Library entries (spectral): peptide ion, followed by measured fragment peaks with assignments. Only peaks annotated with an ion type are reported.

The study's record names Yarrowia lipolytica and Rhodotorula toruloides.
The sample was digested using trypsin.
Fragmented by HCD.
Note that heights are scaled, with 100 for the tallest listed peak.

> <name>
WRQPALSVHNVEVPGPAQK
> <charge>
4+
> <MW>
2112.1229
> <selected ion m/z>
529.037
Peak m/z, norm. int., annotation
709.369, 100, b12^2+
597.335, 57, y6
299.171, 52, y6^2+
644.849, 27, b11^2+
758.903, 24, b13^2+
595.315, 22, b10^2+
500.282, 14, y5
443.260, 9, y4
173.128, 9, internal LS-CO
538.294, 8, b9^2+
700.858, 8, b12-NH3^2+
471.246, 7, b3
938.517, 7, b8
639.335, 6, b5
737.902, 6, y14^2+
320.171, 6, b5^2+
752.421, 4, b6
110.071, 4, Imm-H
155.081, 3, internal PG
451.230, 3, internal PGPAQ
681.363, 3, y13^2+
588.310, 3, y11^2+
323.172, 3, internal PGPA
201.123, 3, internal LS
397.212, 3, b10^3+
376.714, 2, b6^2+
284.653, 2, b4^2+
129.102, 2, y1-H2O
480.216, 2, internal HNVE
696.399, 2, y7
222.133, 2, y4^2+
750.390, 2, b13-NH3^2+
275.171, 2, y2
147.113, 2, y1
297.155, 2, internal QPA
749.900, 2, b13-H2O^2+
127.086, 2, internal PG-CO
//
Match confidence: 99%

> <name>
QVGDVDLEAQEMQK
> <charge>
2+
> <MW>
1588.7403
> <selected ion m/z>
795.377
Peak m/z, norm. int., annotation
786.377, 100, precursor-H2O^2+
1362.634, 74, y12
1091.512, 69, y9
200.139, 51, a2
383.158, 42, b4-NH3
863.399, 39, y7
734.354, 37, y6
976.485, 34, y8
1190.583, 20, y10
406.214, 18, y3
228.134, 17, b2
535.258, 17, y4
597.256, 16, b6-NH3
382.173, 15, b4-H2O
482.226, 14, b5-NH3
663.316, 13, y5
1166.546, 10, b11-H2O
596.270, 10, b6-H2O
211.107, 10, b2-NH3
258.144, 9, y2-NH3
210.123, 8, b2-H2O
838.406, 8, b8-H2O
387.153, 8, internal GDVD
147.113, 7, y1
1037.490, 7, b10-H2O
275.172, 7, y2
129.102, 6, y1-H2O
1305.606, 6, y11
257.160, 6, a3
481.237, 6, b5-H2O
845.385, 6, y7-H2O
400.183, 6, b4
1297.577, 6, b12-H2O
130.086, 5, y1-NH3
710.342, 5, b7-NH3
330.129, 5, internal DVD
329.146, 5, internal EAQ
839.371, 5, b8-NH3
//
Match confidence: 99%